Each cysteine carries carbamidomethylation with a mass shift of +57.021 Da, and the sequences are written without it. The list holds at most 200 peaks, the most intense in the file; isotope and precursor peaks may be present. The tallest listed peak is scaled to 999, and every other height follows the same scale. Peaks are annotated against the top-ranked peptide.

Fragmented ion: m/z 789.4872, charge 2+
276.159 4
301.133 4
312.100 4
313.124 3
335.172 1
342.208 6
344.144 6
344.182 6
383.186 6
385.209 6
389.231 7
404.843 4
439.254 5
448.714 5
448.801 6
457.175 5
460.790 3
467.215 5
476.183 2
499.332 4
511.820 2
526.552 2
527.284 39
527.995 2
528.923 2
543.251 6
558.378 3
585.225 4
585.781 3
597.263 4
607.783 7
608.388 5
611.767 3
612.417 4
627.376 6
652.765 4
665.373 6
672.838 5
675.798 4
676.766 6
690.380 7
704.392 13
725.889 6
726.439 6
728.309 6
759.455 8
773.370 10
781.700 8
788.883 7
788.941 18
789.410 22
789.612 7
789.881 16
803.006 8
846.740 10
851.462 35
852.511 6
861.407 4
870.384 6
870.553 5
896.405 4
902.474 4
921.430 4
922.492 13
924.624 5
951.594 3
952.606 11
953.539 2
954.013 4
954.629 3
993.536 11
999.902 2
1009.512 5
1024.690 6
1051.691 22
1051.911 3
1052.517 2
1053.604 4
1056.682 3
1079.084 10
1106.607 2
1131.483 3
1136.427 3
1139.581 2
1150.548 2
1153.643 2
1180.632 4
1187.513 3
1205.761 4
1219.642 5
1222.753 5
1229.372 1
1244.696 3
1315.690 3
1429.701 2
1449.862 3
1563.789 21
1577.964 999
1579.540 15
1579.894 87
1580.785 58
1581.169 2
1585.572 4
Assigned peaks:
276.159: y2 +EK
527.284: y5 +PGP
852.511: y8 +LLV
951.594: y9 +V
627.376: b5
726.439: b6 +V
952.606: b8 +LL
1051.691: b9 +V
1205.761: b11 +PG
924.624: a8
1577.964: parent
Candidates:
- K[+86.0368]NIGKVLLVPGPEK (prob. 35%)
- KNIGK[+86.0368]VLLVPGPEK (prob. 5%)
These differ only in where the modification sits.

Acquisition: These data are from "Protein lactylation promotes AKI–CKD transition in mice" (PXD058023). Taxon: Mus musculus. Recorded for this sample: material: kidney. Peptides were produced with trypsin as the protease. MS instrument: timsTOF Pro. Charge deconvolution was applied to those fragments whose charge was readable.